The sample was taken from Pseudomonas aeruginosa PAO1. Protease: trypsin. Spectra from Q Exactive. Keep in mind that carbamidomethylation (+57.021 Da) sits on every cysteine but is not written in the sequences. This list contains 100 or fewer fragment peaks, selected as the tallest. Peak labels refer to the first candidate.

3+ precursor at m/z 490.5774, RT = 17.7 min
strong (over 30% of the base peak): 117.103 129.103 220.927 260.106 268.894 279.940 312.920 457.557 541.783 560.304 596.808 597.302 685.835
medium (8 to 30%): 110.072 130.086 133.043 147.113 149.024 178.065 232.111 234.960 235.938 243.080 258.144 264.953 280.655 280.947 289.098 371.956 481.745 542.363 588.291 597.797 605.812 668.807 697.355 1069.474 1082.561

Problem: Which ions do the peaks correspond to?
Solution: y1 147.113, y5 560.304, y5++ 280.655, y6 697.355, y10 1082.561, y10++ 541.783, y11++ 605.812, y12++ 685.835, y12+++ 457.557, b2 260.106, y1-H2O 129.103, y1-NH3 130.086, y2-NH3 258.144, y11-H2O++ 596.808, y11-NH3++ 597.302, a2 232.111, int(CQ) 289.098, imm. H 110.072, imm. C(cam) 133.043

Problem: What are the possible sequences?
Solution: VCQGAEKHPTSQK - 99%